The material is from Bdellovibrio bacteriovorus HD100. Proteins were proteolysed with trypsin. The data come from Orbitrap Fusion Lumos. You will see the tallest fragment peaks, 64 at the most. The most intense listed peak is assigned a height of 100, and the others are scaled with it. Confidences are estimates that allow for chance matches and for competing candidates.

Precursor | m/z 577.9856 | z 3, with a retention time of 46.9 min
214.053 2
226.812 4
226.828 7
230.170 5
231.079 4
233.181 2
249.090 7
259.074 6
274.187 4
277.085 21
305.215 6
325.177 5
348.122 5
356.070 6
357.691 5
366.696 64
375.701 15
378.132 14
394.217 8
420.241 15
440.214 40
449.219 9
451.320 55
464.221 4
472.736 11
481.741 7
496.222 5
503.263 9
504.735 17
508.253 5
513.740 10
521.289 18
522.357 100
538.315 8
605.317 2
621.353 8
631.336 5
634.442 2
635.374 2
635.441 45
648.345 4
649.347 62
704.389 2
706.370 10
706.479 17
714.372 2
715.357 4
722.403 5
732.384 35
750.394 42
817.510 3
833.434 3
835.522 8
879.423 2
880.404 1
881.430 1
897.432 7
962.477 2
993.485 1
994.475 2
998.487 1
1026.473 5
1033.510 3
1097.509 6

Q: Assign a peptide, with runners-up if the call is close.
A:
1) (+304.21)-DTQTM(+15.99)EALAK(+304.21): 0.99

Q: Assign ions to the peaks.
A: 231.08 int TM(+15.99)-H2O, 249.09 int TM(+15.99), 259.07 int M(+15.99)E-H2O, 277.09 int M(+15.99)E, 305.22 cleaved tag, 348.12 int M(+15.99)EA, 378.13 int TM(+15.99)E, 420.24 b1, 451.32 y1, 521.29 b2, 522.36 y2, 621.35 a3, 631.34 b3-H2O, 635.44 y3, 648.35 y9-NH3++, 649.35 b3, 706.48 y4, 722.40 a4, 732.38 b4-H2O, 750.39 b4, 817.51 y5-H2O, 833.43 b5-CH4SO, 835.52 y5, 879.42 b5-H2O, 880.40 b5-NH3, 897.43 b5, 962.48 b6-CH4SO, 1026.47 b6, 1033.51 b7-CH4SO, 1097.51 b7

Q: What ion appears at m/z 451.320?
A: The peak at m/z 451.320 comes from y1, that is, the last residue (K), charge 1+.

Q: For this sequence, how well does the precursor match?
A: Referenced to the computed m/z of 577.9863, the error is -1.2 ppm.

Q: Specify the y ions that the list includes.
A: y1, y2, y3, y4 and y5.